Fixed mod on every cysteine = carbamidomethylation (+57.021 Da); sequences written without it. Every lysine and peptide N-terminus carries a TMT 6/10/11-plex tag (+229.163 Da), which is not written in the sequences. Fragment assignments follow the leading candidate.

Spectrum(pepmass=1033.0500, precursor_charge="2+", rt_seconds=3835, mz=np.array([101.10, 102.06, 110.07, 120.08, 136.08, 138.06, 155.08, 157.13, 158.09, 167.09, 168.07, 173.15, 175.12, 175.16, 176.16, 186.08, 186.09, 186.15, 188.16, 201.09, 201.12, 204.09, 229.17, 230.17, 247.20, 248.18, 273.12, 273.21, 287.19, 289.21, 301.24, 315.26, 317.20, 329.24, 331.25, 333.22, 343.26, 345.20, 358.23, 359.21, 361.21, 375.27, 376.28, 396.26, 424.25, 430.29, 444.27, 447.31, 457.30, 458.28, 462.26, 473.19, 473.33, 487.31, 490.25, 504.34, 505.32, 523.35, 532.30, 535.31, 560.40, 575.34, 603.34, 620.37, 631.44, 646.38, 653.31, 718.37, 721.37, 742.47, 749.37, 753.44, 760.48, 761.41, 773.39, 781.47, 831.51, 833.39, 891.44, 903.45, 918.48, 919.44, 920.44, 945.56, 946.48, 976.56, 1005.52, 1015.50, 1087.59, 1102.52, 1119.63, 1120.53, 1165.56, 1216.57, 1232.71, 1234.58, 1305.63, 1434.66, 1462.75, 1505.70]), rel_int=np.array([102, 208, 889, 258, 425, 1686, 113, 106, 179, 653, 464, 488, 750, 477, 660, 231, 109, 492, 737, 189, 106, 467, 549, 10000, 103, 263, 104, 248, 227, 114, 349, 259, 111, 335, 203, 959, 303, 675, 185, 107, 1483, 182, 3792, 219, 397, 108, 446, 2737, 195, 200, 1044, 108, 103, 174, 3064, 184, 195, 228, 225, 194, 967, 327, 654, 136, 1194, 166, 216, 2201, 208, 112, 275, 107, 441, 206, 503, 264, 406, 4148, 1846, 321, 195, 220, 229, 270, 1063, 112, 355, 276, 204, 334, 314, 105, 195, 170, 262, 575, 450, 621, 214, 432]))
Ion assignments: Imm-E at 102.06; int. NA-CO at 158.09; int. NA at 186.09; int. AE at 201.09; int. LS at 201.12; cleaved tag at 230.17; int. SNA at 273.12; a1 at 333.22; b1 at 361.21; y1 at 376.28; y2-NH3 at 430.29; y2 at 447.31; a2 at 462.26; int. EIDD at 473.19; b2 at 490.25; y3 at 560.40; a3 at 575.34; b3 at 603.34; y4 at 631.44; b4 at 718.37; y5-H2O at 742.47; y5 at 760.48; y6 at 831.51; b5 at 833.39; a6 at 918.48; y7 at 945.56; b6 at 946.48; b7-H2O at 1015.50; b8-H2O at 1102.52; y9 at 1119.63; b8 at 1120.53; b9-H2O at 1216.57; y10 at 1232.71; b9 at 1234.58; b10 at 1305.63; b11 at 1434.66; y12 at 1462.75; b12 at 1505.70
First choice: MEIDDLSSNAEAIAK
ID confidence: 99%
Alternative assignments: none in contention
Mods: only the fixed ones
Calculated monoisotopic mass: 2064.0815 Da
Error: +1.9 ppm
Intensity explained: 65%
Source protein: Myosin-8 (Myh8, P13542)
Residues: 1229-1243
Protein's organism: Mus musculus
Stretches of unproven order: none

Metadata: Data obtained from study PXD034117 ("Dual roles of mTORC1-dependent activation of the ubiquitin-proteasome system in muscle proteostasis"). Organism: Mus musculus. The sample: material: skeletal muscle. Protease used: trypsin. Acquired on Q Exactive HF.